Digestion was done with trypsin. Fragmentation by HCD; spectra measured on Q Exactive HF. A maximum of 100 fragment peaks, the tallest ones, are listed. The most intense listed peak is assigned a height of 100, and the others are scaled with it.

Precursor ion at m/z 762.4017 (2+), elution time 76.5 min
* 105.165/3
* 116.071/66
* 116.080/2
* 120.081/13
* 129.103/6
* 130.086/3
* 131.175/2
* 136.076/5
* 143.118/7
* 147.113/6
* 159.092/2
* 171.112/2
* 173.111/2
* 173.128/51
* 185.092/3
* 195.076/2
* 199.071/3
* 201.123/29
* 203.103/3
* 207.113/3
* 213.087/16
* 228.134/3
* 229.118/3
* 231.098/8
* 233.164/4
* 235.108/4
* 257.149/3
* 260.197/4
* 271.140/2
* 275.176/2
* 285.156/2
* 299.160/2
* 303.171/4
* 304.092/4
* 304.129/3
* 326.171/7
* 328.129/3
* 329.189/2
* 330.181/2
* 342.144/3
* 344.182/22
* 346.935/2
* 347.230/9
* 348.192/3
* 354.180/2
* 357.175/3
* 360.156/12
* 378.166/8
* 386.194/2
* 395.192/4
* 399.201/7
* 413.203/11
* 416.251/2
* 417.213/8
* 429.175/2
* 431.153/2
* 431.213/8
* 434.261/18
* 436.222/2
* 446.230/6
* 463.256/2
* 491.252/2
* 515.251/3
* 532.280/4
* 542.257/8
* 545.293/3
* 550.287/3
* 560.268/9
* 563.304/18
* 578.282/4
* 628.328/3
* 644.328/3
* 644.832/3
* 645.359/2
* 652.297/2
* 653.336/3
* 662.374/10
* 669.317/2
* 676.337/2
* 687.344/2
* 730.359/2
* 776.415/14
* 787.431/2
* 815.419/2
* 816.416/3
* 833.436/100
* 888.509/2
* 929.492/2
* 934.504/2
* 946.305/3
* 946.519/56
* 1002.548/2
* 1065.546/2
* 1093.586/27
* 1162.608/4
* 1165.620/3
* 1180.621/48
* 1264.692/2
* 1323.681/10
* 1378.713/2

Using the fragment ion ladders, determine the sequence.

Since the precursor at m/z 762.4017 has charge 2+, its neutral mass is 1522.789 Da.

For the y series, read from the C-terminus and start from water plus a proton (19.018):
y1 147.113: +128.095 = K
y2 260.197: +113.084 = L/I
y3 347.230: +87.033 = S
y4 434.261: +87.031 = S
y5 563.304: +129.043 = E
y6 662.374: +99.070 = V
y7 776.415: +114.041 = N
y8 833.436: +57.021 = G
y9 946.519: +113.083 = L/I
y10 1093.586: +147.067 = F
y11 1180.621: +87.035 = S
y12 1323.681: +143.060 = E(+14.02)
Interval from the last y ion to the full peptide (MH+): 200.12 = a gap, perhaps L/I + S, or T + V

b series from the N-terminal end, starting value H+ (1.007):
b2 201.123: +200.116 = a gap, perhaps L/I + S, or T + V
b3 344.182: +143.059 = E(+14.02)
b4 431.213: +87.031 = S
b5 578.282: +147.069 = F

From these steps alone: [200.116 Da]E[Methyl]SFLGNVESSLK. Any L could be I.

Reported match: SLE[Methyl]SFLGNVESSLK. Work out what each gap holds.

200.116: SL, 200.116 by calculation
Its calculated mass is 1522.788 Da, and the precursor gives 1522.789.

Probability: 90%
Peaks accounted for:
120.081: imm(F)
129.103: y_1-H2O
130.086: y_1-NH3
143.118: internal-LG-CO
147.113: y_1
171.112: internal-LG
173.128: a_2
201.123: b_2
203.103: internal-E[Methyl]S-CO
207.113: internal-SF-CO
213.087: internal-E[Methyl]S-H2O
229.118: internal-VE
231.098: internal-E[Methyl]S
235.108: internal-SF
257.149: internal-LE[Methyl]
260.197: y_2
271.140: internal-GNV
285.156: internal-LGN
326.171: b_3-H2O
330.181: internal-SFL-H2O
344.182: b_3
347.230: y_3
348.192: internal-SFL
360.156: internal-E[Methyl]SF-H2O
378.166: internal-E[Methyl]SF
413.203: b_4-H2O
416.251: y_4-H2O
431.213: b_4
434.261: y_4
491.252: internal-LE[Methyl]SF
545.293: y_5-H2O
550.287: a_5
560.268: b_5-H2O
563.304: y_5
578.282: b_5
653.336: y_12-H2O++
662.374: y_6
776.415: y_7
815.419: y_8-H2O
816.416: y_8-NH3
833.436: y_8
929.492: y_9-NH3
946.519: y_9
1093.586: y_10
1162.608: y_11-H2O
1180.621: y_11
1323.681: y_12